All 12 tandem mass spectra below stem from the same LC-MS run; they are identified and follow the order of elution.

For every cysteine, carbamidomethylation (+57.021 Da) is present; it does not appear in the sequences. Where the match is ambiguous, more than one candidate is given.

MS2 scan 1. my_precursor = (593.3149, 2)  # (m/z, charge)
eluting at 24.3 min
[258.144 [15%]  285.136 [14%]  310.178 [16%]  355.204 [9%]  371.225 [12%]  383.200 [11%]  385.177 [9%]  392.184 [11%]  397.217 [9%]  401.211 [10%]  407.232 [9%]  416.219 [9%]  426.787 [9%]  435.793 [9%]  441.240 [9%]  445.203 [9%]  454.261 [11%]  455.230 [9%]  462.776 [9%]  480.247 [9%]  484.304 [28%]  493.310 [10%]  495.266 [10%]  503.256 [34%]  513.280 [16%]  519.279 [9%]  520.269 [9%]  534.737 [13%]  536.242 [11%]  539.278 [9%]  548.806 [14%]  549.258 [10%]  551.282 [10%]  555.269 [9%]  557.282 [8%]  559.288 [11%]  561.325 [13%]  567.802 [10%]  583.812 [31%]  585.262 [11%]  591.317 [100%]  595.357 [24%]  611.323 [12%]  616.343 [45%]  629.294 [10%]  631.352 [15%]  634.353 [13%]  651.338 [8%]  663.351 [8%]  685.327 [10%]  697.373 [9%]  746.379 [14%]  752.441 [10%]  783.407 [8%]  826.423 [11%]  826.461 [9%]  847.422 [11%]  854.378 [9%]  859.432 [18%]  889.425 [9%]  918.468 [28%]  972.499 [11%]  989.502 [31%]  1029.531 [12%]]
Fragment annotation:
m/z 631.352: y6
m/z 746.379: y7
m/z 847.422: y8
m/z 918.468: y9
m/z 989.502: y10
m/z 555.269: b6
m/z 826.423: b9
Peptide matches: {"VPAATDASLQGR": "good"}
Error: +0.3 ppm
Explained intensity: 13%
Bonds covered: 6 of 11
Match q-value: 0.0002

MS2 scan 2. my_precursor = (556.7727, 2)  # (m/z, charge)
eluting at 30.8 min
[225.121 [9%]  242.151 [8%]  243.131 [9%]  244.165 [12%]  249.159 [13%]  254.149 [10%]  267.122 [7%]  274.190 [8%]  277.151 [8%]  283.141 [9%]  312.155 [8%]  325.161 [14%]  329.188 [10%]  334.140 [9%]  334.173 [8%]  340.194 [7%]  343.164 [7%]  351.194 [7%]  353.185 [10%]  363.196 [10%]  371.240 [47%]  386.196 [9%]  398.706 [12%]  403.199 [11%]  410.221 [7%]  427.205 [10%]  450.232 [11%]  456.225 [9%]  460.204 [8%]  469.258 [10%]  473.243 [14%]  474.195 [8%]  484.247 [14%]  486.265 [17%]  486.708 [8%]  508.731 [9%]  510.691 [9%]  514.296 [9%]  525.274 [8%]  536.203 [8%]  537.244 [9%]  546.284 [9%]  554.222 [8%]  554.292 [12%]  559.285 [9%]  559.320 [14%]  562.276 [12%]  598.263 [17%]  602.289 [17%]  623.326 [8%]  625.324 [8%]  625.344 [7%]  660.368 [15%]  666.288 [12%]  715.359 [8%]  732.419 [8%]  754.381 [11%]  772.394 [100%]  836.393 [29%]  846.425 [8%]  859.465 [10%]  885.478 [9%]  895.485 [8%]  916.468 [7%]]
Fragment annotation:
m/z 537.244: y4
m/z 666.288: y5
m/z 836.393: y7
m/z 277.151: b2
m/z 334.173: b3
m/z 473.243: y4-CH4SO
m/z 602.289: y5-CH4SO
m/z 772.394: y7-CH4SO
m/z 885.478: y8-CH4SO
m/z 249.159: a2
Peptide matches: {"YLGLENM(+15.99)TR": "good"}
Error: -2.1 ppm
Explained intensity: 28%
Bonds covered: 4 of 8
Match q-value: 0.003

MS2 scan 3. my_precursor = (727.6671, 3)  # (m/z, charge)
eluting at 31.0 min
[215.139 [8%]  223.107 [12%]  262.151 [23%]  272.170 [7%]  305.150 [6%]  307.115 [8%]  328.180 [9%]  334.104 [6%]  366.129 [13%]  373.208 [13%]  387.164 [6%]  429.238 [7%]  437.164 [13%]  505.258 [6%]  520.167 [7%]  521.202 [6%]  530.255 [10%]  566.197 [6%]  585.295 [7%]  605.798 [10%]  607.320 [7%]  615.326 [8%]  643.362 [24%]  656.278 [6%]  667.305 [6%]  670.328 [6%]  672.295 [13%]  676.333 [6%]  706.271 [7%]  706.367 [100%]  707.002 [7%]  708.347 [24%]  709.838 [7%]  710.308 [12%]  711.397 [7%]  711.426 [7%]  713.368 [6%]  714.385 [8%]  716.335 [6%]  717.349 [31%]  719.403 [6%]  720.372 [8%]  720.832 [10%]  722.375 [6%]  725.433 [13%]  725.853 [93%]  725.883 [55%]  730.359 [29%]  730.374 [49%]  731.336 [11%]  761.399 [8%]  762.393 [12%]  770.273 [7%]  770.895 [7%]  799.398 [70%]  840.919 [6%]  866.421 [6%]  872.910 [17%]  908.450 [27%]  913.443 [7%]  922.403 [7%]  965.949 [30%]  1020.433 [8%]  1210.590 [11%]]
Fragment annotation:
m/z 262.151: y2
m/z 429.238: y7^2
m/z 607.320: y11^2
m/z 706.367: y13^2
m/z 770.895: y14^2
m/z 799.398: y15^2
m/z 872.910: y16^2
m/z 908.450: y17^2
m/z 965.949: y18^2
m/z 366.129: b3
m/z 437.164: b4
m/z 770.273: b7
m/z 840.919: y16-CH4SO^2
m/z 566.197: b5-H2O
m/z 706.271: b7-CH4SO
m/z 223.107: a2
m/z 334.104: internal-DAM(+15.99)
Peptide matches: {"SYDAM(+15.99)GEPTGAIDNRPIDSR": "good"}
Error: -0.4 ppm
Explained intensity: 36%
Bonds covered: 9 of 19
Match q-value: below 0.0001

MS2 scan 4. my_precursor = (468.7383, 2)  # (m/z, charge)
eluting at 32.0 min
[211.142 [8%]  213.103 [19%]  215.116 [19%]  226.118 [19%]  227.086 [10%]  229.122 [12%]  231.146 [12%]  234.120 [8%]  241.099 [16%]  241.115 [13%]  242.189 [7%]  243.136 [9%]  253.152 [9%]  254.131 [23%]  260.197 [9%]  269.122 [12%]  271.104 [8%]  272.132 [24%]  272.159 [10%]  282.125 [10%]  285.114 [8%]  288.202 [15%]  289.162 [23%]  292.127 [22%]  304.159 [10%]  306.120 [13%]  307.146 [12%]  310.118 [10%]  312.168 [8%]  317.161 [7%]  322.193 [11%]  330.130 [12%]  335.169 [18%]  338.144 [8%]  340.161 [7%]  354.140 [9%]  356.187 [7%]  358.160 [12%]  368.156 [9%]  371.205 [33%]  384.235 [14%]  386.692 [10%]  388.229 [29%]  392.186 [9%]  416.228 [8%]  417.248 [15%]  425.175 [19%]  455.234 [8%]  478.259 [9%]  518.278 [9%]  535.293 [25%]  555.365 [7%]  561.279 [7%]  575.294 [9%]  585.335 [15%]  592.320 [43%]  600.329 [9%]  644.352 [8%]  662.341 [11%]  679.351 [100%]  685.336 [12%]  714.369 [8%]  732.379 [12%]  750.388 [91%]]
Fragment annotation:
m/z 289.162: y3
m/z 388.229: y4
m/z 535.293: y5
m/z 592.320: y6
m/z 679.351: y7
m/z 750.388: y8
m/z 215.116: y2-NH3
m/z 272.132: y3-NH3
m/z 371.205: y4-NH3
m/z 575.294: y6-NH3
m/z 732.379: y8-H2O
m/z 317.161: a3
m/z 292.127: internal-SGF
Peptide matches: {"WASGFVGGR": "firm"}
Error: +0.7 ppm
Explained intensity: 44%
Bonds covered: 6 of 8
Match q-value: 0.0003

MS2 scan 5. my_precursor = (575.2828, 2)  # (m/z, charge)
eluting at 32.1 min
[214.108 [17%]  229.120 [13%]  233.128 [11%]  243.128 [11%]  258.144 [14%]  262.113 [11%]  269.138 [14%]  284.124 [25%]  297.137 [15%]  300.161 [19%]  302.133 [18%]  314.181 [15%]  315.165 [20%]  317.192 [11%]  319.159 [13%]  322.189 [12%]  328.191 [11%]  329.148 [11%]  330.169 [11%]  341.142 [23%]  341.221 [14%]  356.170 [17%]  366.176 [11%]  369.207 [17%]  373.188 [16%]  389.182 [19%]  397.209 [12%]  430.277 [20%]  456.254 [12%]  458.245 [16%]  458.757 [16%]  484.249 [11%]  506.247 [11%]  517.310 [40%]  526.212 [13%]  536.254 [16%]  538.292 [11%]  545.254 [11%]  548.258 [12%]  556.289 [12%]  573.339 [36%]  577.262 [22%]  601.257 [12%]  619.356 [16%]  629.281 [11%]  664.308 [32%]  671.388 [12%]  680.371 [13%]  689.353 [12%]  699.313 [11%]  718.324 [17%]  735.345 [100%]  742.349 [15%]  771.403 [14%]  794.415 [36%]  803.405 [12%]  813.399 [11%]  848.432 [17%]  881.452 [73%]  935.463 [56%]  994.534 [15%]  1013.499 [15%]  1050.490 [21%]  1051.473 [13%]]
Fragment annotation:
m/z 536.254: y4
m/z 664.308: y5
m/z 735.345: y6
m/z 848.432: y7
m/z 935.463: y8
m/z 1050.490: y9
m/z 302.133: b3
m/z 718.324: y6-NH3
m/z 284.124: b3-H2O
m/z 397.209: b4-H2O
m/z 329.148: internal-AQE
Peptide matches: {"VDSLAQEMTR": "firm"}
Error: +1.3 ppm
Explained intensity: 27%
Bonds covered: 6 of 9
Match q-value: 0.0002

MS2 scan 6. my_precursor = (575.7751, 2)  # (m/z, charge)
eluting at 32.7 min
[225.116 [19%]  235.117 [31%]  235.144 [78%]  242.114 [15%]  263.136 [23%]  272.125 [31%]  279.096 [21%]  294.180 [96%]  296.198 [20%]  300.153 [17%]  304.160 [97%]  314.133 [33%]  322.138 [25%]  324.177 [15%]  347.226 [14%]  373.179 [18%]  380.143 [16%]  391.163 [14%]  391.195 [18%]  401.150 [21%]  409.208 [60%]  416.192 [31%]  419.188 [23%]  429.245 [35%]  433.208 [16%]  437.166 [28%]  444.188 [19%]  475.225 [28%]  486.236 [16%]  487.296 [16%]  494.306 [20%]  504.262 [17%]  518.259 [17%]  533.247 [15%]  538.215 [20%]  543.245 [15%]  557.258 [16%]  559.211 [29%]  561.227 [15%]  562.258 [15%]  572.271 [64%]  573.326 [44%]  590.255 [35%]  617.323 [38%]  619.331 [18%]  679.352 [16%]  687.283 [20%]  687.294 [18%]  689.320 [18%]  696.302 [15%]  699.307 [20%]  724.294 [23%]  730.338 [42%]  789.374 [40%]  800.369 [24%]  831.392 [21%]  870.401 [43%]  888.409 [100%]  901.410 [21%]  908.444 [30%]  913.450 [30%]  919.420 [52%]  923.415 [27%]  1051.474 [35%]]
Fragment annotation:
m/z 294.180: y2
m/z 409.208: y3
m/z 572.271: y4
m/z 730.338: y6
m/z 831.392: y7
m/z 416.192: y7^2
m/z 888.409: y8
m/z 1051.474: y9
m/z 263.136: b2
m/z 391.195: y3-H2O
m/z 870.401: y8-H2O
m/z 235.144: a2
m/z 322.138: internal-YGT
m/z 380.143: internal-TYD
m/z 437.166: internal-GTYD
Peptide matches: {"VYGTGTYDFK": "firm"}
Error: +1.2 ppm
Explained intensity: 37%
Bonds covered: 7 of 9
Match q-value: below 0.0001

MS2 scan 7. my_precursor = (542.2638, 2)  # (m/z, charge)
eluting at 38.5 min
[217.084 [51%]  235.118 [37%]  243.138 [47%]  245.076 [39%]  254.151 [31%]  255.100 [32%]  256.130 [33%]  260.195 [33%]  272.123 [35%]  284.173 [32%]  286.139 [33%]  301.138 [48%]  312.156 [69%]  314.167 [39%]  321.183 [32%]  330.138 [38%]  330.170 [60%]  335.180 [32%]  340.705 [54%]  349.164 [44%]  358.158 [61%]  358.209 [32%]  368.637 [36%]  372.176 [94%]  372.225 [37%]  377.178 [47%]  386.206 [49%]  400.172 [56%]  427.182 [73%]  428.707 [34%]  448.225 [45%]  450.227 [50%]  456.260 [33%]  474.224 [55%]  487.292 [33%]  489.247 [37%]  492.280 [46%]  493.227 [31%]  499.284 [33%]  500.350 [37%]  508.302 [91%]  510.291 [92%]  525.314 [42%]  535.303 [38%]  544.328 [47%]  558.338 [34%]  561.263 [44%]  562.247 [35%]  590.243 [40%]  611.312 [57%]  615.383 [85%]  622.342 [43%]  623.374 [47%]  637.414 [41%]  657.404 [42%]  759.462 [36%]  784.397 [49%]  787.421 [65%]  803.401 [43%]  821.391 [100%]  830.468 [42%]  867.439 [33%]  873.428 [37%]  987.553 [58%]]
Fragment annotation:
m/z 260.195: y2
m/z 510.291: y4
m/z 623.374: y5
m/z 867.439: y7
m/z 217.084: b2
m/z 492.280: y4-H2O
Peptide matches: {"DTDEISYLK": "good"}
Error: -0.1 ppm
Explained intensity: 10%
Bonds covered: 4 of 8
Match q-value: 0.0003

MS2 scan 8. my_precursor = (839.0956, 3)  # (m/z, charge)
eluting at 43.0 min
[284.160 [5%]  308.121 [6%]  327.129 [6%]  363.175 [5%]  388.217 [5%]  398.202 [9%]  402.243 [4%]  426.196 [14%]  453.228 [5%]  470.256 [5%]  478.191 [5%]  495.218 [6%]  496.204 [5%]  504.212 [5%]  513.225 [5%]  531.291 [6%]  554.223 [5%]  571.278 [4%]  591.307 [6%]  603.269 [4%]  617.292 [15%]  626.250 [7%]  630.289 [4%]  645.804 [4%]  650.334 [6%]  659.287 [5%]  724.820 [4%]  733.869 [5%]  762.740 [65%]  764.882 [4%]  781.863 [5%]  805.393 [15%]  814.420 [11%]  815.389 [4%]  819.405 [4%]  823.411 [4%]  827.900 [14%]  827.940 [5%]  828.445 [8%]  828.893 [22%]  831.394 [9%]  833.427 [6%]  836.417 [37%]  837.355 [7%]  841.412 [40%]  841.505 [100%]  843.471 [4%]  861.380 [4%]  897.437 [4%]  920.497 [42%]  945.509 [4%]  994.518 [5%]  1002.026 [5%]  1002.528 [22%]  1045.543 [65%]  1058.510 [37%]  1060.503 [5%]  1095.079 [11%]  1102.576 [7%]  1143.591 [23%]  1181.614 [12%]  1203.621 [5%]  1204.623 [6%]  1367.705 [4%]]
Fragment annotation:
m/z 1181.614: y10
m/z 591.307: y10^2
m/z 920.497: y16^2
m/z 1002.026: y17^2
m/z 1045.543: y18^2
m/z 1095.079: y19^2
m/z 1143.591: y20^2
m/z 762.740: y20^3
m/z 327.129: b3
m/z 426.196: b4
m/z 513.225: b5
m/z 495.218: b5-H2O
m/z 496.204: b5-NH3
m/z 398.202: a4
m/z 833.427: precursor-NH3^3
m/z 284.160: internal-PVS
Peptide matches: {"DNPVSYPISYVVPPNKPEEDKK": "good"}
Error: +0.3 ppm
Explained intensity: 36%
Bonds covered: 6 of 21
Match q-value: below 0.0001

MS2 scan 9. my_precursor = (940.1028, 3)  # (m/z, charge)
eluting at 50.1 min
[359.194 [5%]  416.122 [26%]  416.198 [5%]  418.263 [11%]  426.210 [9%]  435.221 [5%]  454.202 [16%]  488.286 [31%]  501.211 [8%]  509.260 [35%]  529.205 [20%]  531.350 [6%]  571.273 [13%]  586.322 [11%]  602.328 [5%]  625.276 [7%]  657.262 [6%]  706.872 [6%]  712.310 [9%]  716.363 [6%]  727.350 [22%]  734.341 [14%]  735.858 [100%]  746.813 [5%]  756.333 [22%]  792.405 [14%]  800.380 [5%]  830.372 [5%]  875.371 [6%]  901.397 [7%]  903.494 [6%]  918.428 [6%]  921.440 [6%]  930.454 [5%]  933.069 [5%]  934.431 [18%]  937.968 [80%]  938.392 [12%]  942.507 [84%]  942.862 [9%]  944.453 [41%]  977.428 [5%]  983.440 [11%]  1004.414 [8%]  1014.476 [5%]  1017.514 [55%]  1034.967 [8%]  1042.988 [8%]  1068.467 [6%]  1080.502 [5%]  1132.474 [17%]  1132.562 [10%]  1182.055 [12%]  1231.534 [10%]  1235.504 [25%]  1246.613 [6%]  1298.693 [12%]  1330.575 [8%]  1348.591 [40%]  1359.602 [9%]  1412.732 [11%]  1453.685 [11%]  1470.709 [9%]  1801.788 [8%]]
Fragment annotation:
m/z 488.286: y4
m/z 602.328: y5
m/z 1017.514: y9
m/z 509.260: y9^2
m/z 1470.709: y13
m/z 735.858: y13^2
m/z 792.405: y14^2
m/z 921.440: y16^2
m/z 1014.476: y18^2
m/z 1042.988: y19^2
m/z 571.273: b5
m/z 734.341: b6
m/z 977.428: b9
m/z 1235.504: b11
m/z 1348.591: b12
m/z 1801.788: b16
m/z 1453.685: y13-NH3
m/z 727.350: y13-NH3^2
m/z 830.372: b8-H2O
m/z 1330.575: b12-H2O
m/z 934.431: precursor-NH3^3
m/z 454.202: internal-PQNN
Peptide matches: {"ALEEQYGGEEELPQNNPGFNNPPFK": "good"}
Error: -0.6 ppm
Explained intensity: 45%
Bonds covered: 9 of 24
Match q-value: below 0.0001

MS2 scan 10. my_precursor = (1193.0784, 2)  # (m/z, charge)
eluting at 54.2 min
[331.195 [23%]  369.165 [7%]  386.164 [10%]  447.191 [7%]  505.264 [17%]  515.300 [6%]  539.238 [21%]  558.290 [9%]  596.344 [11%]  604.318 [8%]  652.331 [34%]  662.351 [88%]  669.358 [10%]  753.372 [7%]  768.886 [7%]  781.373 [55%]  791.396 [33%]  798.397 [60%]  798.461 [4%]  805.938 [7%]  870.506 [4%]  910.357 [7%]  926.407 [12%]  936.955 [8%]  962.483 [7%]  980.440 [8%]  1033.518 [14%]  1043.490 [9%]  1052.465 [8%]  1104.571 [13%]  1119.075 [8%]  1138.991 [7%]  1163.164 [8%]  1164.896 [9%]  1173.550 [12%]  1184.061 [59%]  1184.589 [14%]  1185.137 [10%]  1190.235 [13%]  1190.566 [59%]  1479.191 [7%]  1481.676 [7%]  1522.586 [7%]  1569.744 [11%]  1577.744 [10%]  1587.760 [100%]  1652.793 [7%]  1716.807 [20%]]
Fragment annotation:
m/z 662.351: y6
m/z 791.396: y7
m/z 1033.518: y9
m/z 1104.571: y10
m/z 1587.760: y14
m/z 1716.807: y15
m/z 386.164: b3
m/z 669.358: b6
m/z 798.397: b7
m/z 1481.676: b13
m/z 1569.744: y14-H2O
m/z 539.238: b5-NH3
m/z 652.331: b6-NH3
m/z 781.373: b7-NH3
m/z 1577.744: b14-NH3
m/z 1184.061: precursor-H2O^2
m/z 1184.589: precursor-NH3^2
Peptide matches: {"QEQLGLEPEQEAELEPSSLMK": "good"}
Error: +0.2 ppm
Explained intensity: 63%
Bonds covered: 8 of 20
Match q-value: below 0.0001

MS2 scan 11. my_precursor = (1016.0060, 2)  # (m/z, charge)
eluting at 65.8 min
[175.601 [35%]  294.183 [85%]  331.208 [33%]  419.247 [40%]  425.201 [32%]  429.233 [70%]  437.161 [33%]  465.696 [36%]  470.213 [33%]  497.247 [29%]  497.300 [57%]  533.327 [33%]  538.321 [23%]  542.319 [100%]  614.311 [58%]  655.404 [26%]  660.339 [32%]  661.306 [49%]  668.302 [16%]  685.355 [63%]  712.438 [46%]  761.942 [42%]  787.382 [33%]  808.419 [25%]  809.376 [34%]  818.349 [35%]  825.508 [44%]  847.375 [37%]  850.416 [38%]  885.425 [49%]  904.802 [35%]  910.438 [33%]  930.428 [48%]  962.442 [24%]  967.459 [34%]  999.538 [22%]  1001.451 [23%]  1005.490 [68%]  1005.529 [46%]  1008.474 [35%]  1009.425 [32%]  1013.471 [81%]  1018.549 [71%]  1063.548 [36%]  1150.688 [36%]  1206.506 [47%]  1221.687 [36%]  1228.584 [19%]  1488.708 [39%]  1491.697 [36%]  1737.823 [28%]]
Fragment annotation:
m/z 294.183: y2
m/z 962.442: y8
m/z 1206.506: y10
m/z 429.233: b4
m/z 542.319: b5
m/z 655.404: b6
m/z 712.438: b7
m/z 825.508: b8
m/z 1737.823: b16
m/z 850.416: y15-H2O^2
Peptide matches: {"IVTDILGLEDHLGDMDFK": "good"}
Error: -2.8 ppm
Explained intensity: 24%
Bonds covered: 7 of 17
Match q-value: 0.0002

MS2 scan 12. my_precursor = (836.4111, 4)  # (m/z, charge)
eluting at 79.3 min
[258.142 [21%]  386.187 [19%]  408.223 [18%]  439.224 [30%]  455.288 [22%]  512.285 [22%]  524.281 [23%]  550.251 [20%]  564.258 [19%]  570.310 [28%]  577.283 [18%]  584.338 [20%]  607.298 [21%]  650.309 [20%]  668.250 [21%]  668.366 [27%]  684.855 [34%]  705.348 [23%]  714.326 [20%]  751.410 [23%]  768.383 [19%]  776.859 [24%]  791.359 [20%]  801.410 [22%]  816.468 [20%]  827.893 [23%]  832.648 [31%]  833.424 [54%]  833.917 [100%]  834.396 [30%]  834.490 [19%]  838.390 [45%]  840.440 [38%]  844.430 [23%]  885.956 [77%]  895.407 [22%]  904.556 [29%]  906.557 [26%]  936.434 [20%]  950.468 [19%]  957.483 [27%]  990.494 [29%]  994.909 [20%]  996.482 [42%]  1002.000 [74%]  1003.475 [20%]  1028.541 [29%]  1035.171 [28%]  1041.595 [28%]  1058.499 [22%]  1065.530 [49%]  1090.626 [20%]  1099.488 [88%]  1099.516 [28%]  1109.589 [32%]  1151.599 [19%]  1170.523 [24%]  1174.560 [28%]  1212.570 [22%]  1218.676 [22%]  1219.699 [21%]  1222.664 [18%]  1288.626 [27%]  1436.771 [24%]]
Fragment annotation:
m/z 650.309: y5
m/z 1174.560: y10
m/z 885.956: y15^2
m/z 1002.000: y17^2
m/z 936.434: b9
m/z 1099.488: b10
m/z 550.251: b10^2
m/z 1212.570: b11
m/z 258.142: y2-H2O
m/z 834.396: b15-H2O^2
Peptide matches: {"GIADPDHMVYLQTMLEQILATSQHTWSEK": "good"}
Error: +2.8 ppm
Explained intensity: 22%
Bonds covered: 7 of 28
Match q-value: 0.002

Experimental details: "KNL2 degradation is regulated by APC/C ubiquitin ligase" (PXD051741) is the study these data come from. The sample was sourced from Arabidopsis thaliana. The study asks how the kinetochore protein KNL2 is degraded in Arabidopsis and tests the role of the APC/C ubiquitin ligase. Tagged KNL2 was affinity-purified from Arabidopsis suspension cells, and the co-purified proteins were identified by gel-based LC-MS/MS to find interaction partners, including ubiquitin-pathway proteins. Recorded for this sample: extract: IgG bead affinity purification, in-gel tryptic digest. Protein digestion was performed with trypsin. Instrument of acquisition: maXis.